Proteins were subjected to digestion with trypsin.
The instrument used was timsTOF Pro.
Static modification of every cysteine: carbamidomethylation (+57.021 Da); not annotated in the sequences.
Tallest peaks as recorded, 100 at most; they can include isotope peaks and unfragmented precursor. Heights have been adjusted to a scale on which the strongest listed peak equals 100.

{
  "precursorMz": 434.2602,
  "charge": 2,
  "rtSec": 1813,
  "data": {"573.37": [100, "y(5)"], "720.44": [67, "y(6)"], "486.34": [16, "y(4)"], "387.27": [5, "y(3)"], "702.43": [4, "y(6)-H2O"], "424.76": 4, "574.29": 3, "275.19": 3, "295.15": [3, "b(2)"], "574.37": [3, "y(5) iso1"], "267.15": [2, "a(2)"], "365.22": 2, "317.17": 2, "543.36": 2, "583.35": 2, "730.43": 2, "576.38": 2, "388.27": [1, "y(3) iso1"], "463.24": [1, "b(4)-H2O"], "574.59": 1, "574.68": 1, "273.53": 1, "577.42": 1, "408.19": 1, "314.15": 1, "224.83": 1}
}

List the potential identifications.
FFSVLVR
Match confidence: near certain, 99%

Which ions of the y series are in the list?
y3, y4, y5 and y6.

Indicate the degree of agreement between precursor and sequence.
theoretical_mz=434.2580; error=+5.1 ppm.

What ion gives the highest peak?
m/z 573.37, ion y(5), the last 5 residues (SVLVR), charge 1+.